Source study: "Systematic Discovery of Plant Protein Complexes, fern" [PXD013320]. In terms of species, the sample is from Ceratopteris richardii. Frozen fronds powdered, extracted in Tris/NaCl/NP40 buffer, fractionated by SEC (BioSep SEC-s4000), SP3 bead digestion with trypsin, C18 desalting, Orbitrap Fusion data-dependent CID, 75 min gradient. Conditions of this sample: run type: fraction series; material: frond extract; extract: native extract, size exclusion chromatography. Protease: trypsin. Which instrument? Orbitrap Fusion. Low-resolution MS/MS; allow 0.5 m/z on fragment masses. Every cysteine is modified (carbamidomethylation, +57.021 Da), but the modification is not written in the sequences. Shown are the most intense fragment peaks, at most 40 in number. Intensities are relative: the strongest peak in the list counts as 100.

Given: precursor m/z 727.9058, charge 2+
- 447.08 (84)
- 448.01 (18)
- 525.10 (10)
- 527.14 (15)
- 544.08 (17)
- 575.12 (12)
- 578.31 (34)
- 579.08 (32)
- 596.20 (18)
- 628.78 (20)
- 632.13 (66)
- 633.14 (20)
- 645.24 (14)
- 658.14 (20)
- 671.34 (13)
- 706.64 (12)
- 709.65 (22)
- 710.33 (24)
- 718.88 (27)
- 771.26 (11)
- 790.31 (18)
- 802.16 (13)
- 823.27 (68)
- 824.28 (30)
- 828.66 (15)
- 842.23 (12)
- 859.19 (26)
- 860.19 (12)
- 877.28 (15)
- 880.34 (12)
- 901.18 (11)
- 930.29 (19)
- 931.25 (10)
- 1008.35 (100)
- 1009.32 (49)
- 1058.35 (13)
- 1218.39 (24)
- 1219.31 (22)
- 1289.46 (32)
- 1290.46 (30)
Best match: VAILGAAGGIGQPLAM(+15.99)
Confidence: 99%
Also possible: none found
Explained intensity: 77%; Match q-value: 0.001; Taxon: Ceratopteris richardii; Termini: one end was not made by the enzyme; Residues the ladder does not order: V1-L4, G5-A6, P13-L14
Fragment ions: 447.08: y4, 448.01: y4 13C, 525.10: b6, 575.12: y5, 578.31: b7-H2O, 596.20: b7, 632.13: y6, 633.14: y6 13C, 710.33: b9, 718.88: p-H2O^2, 802.16: y8, 823.27: b10, 824.28: b10 13C, 842.23: y9-NH3, 859.19: y9, 860.19: y9 13C, 880.34: b11, 930.29: y10, 931.25: y10 13C, 1008.35: b12, 1009.32: b12 13C, 1058.35: y12, 1218.39: b14, 1219.31: b14 13C, 1289.46: b15, 1290.46: b15 13C